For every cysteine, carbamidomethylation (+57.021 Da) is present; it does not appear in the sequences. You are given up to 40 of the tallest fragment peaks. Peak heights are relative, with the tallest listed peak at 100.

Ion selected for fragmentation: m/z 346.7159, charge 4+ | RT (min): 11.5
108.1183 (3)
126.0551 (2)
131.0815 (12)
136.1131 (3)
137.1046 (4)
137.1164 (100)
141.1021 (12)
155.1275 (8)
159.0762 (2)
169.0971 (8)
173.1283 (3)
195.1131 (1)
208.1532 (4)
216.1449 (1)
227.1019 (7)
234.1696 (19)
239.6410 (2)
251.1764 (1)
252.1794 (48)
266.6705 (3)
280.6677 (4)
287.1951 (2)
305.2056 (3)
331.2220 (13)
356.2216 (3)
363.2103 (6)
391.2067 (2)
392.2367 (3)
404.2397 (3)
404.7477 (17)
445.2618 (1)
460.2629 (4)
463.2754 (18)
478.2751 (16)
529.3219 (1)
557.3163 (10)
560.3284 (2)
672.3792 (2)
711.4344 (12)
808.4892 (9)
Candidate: K[Label:13C(6)15N(2)]ER[Label:13C(6)15N(4)]QPIK[Label:13C(6)15N(2)]PEPK[Label:13C(6)15N(2)]
Estimated probability: 0.75
Other possibilities: n/a
Ion assignments: 137.1164 is y1-H2O | 155.1275 is y1 | 234.1696 is y2-H2O | 239.6410 is y4^2+ | 252.1794 is y2 | 280.6677 is b4^2+ | 363.2103 is y3-H2O | 460.2629 is y4-H2O | 478.2751 is y4 | 560.3284 is b4

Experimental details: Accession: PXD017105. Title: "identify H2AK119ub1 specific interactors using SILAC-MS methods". The material is from Homo sapiens. The study seeks nuclear proteins that bind specifically to nucleosomes carrying H2A lysine 119 monoubiquitination. Immobilised unmodified H2A or H2AK119ub1 mononucleosomes were incubated with SILAC light or heavy 293T nuclear extracts, and the pull-downs were combined and analysed in forward and label-swapped reverse experiments, each in duplicate. Experimental condition: strain: HEK293T; material: nuclear extract pull-down; extract: mononucleosome pull-down, in-gel digest; bait: H2AK119ub1 mononucleosome and unmodified H2A mononucleosome mixed. Proteolysis was carried out with trypsin. MS instrument: Q Exactive | fragmentation: HCD.